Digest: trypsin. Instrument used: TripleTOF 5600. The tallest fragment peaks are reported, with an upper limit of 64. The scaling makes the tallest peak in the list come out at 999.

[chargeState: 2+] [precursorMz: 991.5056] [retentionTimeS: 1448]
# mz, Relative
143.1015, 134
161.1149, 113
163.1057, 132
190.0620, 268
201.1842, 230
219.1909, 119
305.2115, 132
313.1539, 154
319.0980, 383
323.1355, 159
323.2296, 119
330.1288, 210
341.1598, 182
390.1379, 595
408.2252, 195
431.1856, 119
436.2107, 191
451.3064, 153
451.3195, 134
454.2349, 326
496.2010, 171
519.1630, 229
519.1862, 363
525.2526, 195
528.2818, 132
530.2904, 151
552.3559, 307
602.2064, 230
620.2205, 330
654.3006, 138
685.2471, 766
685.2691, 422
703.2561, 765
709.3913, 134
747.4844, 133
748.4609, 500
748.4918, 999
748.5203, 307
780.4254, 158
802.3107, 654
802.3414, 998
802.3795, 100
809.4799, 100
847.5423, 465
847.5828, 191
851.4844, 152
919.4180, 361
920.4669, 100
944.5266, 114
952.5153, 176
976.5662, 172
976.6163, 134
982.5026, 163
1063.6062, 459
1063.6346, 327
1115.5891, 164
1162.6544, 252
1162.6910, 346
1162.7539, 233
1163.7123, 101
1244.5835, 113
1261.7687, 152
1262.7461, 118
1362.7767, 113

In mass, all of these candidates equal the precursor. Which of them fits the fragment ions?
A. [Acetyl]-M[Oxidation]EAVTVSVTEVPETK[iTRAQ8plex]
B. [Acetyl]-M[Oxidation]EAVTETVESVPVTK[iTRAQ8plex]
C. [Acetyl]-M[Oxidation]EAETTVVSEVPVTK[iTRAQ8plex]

Option C. Looking at matched b and y ions, we get 4 for A, 9 for B and 12 for C.

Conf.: near certain
Assigned peaks: 305.2115 (intact tag), 319.0980 (b2), 330.1288 (int EAE), 390.1379 (b3), 451.3195 (y1), 552.3559 (y2), 602.2064 (b5-H2O), 620.2205 (b5), 703.2561 (b6-H2O), 748.4918 (y4), 802.3414 (b7-H2O), 847.5423 (y5), 919.4180 (b8), 976.6163 (y6), 982.5026 (p-H2O++), 1063.6346 (y7), 1162.6910 (y8), 1261.7687 (y9)